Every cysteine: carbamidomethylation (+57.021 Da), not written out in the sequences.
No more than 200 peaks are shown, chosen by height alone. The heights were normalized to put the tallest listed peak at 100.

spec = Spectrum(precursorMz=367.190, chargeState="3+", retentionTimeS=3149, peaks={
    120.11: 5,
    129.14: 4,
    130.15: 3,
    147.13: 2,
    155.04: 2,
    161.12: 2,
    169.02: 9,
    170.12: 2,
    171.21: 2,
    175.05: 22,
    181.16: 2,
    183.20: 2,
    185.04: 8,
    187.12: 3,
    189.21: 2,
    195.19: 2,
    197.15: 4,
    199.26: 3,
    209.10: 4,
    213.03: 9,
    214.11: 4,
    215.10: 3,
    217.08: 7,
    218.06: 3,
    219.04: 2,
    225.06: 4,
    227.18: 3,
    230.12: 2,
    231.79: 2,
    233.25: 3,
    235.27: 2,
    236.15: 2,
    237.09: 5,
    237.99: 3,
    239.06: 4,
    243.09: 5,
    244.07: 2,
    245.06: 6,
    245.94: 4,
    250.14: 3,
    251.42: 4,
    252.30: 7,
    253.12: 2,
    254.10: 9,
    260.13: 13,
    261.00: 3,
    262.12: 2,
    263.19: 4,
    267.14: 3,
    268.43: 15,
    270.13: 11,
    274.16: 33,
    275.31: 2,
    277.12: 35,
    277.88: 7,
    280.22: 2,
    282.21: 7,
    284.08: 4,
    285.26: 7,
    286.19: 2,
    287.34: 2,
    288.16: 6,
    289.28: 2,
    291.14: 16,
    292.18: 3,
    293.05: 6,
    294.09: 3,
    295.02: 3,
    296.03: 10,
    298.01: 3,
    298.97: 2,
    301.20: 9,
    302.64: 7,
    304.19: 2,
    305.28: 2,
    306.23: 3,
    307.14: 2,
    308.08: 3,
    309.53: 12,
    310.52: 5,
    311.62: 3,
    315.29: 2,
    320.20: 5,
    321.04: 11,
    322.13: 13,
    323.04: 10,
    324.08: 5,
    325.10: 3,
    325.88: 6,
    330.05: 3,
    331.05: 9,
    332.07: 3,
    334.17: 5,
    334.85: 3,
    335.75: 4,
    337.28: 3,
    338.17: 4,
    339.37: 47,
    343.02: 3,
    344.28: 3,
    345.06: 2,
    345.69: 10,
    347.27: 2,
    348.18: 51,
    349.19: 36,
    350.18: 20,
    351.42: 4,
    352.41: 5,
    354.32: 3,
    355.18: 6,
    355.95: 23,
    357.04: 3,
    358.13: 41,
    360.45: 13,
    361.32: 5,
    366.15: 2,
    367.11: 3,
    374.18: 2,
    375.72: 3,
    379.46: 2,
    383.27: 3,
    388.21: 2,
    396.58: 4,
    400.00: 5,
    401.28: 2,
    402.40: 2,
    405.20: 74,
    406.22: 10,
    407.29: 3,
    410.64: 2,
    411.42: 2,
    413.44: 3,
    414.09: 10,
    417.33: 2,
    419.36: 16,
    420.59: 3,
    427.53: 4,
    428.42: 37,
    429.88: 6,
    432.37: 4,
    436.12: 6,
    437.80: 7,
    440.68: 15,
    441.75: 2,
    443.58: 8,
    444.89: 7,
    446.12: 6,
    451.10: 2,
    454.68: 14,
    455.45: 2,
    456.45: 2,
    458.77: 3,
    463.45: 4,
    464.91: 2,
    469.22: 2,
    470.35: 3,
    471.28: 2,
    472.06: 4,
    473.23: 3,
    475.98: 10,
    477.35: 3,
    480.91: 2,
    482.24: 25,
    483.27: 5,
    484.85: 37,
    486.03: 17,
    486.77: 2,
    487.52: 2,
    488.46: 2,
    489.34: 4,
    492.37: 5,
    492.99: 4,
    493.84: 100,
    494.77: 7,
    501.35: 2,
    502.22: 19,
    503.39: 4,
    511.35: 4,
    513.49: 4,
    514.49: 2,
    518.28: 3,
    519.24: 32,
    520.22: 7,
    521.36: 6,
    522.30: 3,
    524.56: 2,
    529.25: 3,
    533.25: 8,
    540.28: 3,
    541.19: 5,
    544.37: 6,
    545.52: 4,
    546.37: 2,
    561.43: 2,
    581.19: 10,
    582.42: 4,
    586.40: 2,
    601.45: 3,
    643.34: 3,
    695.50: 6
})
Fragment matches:
175.05 y1+
260.13 y4++
274.16 y2+
291.14 b5++
339.37 b6-H2O++
348.18 b6++
405.20 y3+
406.22 y3+ M+1
482.24 b4+
483.27 b4+ M+1
484.85 y8++
502.22 y4-NH3+
503.39 y4-NH3+ M+1
519.24 y4+
520.22 y4+ M+1
581.19 b5+
Suggested sequence: MHVNVNMVR
Chance of being right: 99%
Modified residues: none; Monoisotopic mass: 1098.5427 Da; Cleavages seen: 6 of 8; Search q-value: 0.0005; Taxon: Myxococcus xanthus; Neutral mass: 1098.548 Da; Order taken from the database: H2-N4

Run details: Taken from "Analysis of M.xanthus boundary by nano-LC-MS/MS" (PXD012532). Organism of origin: Myxococcus xanthus DK 1622. Proteomics of Myxococcus xanthus colony boundaries formed between wild-type DK1622 and the incompatible immunity mutant ΔMXAN_0049 on agar plates. Cells from the boundary zone are compared with cells from non-boundary interaction zones (DK1622 against DK1622 and ΔMXAN_0049 against ΔMXAN_0049), with three biological replicates each. The digest was prepared with trypsin. Spectra were recorded on LTQ Orbitrap Velos using CID fragmentation. Fragments were measured at unit resolution, so match them within 0.5 m/z.